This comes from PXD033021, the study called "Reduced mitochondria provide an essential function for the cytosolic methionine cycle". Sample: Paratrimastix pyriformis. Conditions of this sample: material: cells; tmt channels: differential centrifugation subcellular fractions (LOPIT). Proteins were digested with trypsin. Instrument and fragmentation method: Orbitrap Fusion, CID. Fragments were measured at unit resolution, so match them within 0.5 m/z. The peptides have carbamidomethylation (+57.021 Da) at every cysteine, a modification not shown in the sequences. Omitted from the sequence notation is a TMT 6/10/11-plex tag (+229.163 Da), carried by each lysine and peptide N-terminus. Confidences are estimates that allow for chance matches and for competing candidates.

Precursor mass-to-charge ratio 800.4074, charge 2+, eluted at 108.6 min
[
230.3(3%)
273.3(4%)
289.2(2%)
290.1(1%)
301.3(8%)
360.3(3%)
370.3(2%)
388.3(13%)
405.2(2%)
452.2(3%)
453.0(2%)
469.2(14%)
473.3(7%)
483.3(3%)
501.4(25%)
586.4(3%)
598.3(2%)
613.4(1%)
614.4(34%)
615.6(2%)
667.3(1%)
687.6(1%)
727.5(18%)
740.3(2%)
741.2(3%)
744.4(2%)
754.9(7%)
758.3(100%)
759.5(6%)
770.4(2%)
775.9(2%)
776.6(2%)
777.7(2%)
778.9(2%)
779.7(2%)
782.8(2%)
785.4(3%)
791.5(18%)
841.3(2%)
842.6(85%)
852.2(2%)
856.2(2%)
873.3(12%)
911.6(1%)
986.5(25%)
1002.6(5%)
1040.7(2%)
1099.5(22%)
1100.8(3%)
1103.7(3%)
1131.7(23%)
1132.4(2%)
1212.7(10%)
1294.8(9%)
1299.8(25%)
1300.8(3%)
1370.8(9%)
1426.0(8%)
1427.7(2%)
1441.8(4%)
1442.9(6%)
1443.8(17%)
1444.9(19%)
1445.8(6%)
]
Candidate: ASLIIDCEYMR
Confidence in the match: 99%
Competing matches: none found
Mods: only the fixed ones | Molecular formula: C66[13C]4H115N16[15N]O21S2 | Error: +0.2 ppm | Share of listed intensity explained: 80% | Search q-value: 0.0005 | Protein: 4-hydroxyphenylacetate decarboxylase-activating enzyme fusion protein (PAPYR_2001, A0ABQ8UUK9) | Taxon: Paratrimastix pyriformis | Peptide ends: one end was not made by the enzyme | Order not shown by the fragments: none
Ion assignments: y5 = 758.3; b6 = 842.6; b4 = 614.4; y10 = 1299.8; y7 = 986.5; b3 = 501.4; b8 = 1131.7; y8 = 1099.5; p-18^2+ = 791.5; b5 = 727.5; y3 = 469.2; b2 = 388.3; y6 = 873.3; y9 = 1212.7; b9 = 1294.8; b1 = 301.3; b10 = 1426.0; a3 = 473.3; b7 = 1002.6; a1 = 273.3; a4 = 586.4; y5-17 = 741.2; y10 13C = 1300.8; a2 = 360.3; a8 = 1103.7; b3-18 = 483.3; y3-17 = 452.2; y4 = 598.3; y6-17 = 856.2; b4 13C = 615.6